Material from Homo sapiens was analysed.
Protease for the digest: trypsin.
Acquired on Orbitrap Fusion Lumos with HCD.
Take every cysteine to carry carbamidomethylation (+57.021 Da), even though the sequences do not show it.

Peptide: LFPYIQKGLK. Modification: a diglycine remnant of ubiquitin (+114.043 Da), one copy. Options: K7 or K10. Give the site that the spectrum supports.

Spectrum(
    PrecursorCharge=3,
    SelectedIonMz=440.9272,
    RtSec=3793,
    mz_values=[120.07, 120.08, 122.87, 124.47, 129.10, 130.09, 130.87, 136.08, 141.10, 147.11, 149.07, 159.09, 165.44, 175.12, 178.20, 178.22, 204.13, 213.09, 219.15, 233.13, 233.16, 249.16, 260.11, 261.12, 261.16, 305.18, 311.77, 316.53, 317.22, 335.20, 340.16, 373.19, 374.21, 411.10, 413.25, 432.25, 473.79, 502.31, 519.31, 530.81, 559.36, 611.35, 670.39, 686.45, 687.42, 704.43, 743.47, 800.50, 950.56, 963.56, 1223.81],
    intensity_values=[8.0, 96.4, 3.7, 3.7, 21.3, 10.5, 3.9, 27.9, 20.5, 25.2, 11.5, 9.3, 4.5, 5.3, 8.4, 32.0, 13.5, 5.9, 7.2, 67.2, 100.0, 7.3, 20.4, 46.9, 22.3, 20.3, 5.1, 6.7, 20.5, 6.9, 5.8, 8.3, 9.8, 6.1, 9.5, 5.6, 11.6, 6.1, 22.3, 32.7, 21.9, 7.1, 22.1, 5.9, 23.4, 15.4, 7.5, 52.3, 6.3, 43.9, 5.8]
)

The assignment to K7 agrees with y1 at 147.11 and y3 at 317.22, while the assignment to K10 does not. The site is K7: LFPYIQK(+114.04)GLK.

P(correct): 99%
Ions assigned: 147.11 [y1] | 317.22 [y3] | 559.36 [y4] | 687.42 [y5] | 800.50 [y6] | 963.56 [y7] | 530.81 [y8^2] | 261.16 [b2] | 129.10 [y1-H2O] | 130.09 [y1-NH3] | 670.39 [y5-NH3] | 233.16 [a2] | 233.13 [int(PY-CO)] | 261.12 [int(PY)] | 374.21 [int(PYI)] | 413.25 [int(K(+114.04)GL)] | 120.08 [imm F] | 136.08 [imm Y]